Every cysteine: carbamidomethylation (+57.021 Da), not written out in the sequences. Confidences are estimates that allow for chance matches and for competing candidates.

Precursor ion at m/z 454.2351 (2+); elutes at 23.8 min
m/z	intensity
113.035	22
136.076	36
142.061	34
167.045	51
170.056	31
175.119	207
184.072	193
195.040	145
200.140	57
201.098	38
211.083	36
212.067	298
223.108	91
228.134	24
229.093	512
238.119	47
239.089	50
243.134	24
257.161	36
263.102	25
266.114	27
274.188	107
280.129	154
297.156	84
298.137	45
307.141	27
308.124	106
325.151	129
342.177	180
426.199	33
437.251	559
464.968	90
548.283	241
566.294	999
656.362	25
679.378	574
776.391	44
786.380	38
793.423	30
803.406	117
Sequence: NNIEYVR, probability 99%
Modified residues: none | Chemical formula: C39H62N12O13 | Intensity explained: 74% | From protein: Muscle, skeletal receptor tyrosine-protein kinase (MUSK, O15146) | Organism: Homo sapiens
Fragment assignments:
* 136.076 = Imm-Y
* 175.119 = y1
* 200.140 = internal NI-CO
* 201.098 = a2
* 211.083 = b2-H2O
* 212.067 = b2-NH3
* 228.134 = internal NI
* 229.093 = b2
* 243.134 = internal IE
* 257.161 = y2-NH3
* 274.188 = y2
* 325.151 = b3-NH3
* 342.177 = b3
* 437.251 = y3
* 548.283 = y4-H2O
* 566.294 = y4
* 679.378 = y5
* 776.391 = y6-NH3
* 793.423 = y6

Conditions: The sample was obtained from Homo sapiens. Protease: trypsin. Fragmentation was carried out by HCD.